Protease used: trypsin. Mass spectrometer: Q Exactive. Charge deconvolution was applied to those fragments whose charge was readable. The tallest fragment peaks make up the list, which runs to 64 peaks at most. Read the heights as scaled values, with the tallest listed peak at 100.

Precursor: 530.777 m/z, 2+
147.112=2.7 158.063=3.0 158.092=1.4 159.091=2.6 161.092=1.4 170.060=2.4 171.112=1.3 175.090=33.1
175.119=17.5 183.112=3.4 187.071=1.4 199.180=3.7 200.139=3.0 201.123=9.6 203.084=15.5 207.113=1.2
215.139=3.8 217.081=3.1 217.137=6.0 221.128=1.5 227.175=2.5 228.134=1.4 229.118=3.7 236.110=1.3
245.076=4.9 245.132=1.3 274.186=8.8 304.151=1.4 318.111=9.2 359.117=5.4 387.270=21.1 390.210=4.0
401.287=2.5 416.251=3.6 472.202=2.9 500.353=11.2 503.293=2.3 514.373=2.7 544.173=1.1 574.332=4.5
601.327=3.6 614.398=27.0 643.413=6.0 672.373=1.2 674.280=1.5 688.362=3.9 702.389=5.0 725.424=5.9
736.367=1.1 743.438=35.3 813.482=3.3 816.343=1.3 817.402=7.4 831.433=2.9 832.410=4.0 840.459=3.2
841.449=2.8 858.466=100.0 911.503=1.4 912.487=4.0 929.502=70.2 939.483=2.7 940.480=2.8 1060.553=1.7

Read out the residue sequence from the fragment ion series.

The precursor at m/z 530.777, charge 2+, has a neutral mass of 1059.539 Da.

In the y series, reading runs from the C-terminus and begins at water plus a proton (19.018):
y1 175.119: +156.101 = R
y2 274.186: +99.067 = V
y3 387.270: +113.084 = L/I
y4 500.353: +113.083 = L/I
y5 614.398: +114.045 = N
y6 743.438: +129.040 = E
y7 858.466: +115.028 = D
y8 929.502: +71.036 = A
Delta mass, final y ion to intact peptide (MH+): 131.04 = M

b-ion series, N-terminus onward, starting at 1.007 (a proton):
b2 203.084: +202.077 = a gap that fits A + M, or C + V, or D + S, or T + T (order open)
b3 318.111: +115.027 = D
b? 674.280: +356.169 = a gap, left open
The whole peptide (MH+ - H2O) lies 368.26 above the last b ion, matching a gap, left open

Record: peptide MADENIIVR, matched; mass 1059.538 Da, calculated. The ladders do not distinguish L from I.

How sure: 99%
Peak labels:
- y1-NH3, 158.092
- a2, 175.090
- y1, 175.119
- int(AD), 187.071
- int(II-CO), 199.180
- int(NI-CO), 200.139
- b2, 203.084
- int(DE-CO), 217.081
- int(II), 227.175
- int(NI), 228.134
- int(DE), 245.076
- y2, 274.186
- b3, 318.111
- int(DEN), 359.117
- y3, 387.270
- int(DENI), 472.202
- y4, 500.353
- b5-NH3, 544.173
- y5, 614.398
- b6, 674.280
- y6-H2O, 725.424
- y6, 743.438
- y7-H2O, 840.459
- y7, 858.466
- y8, 929.502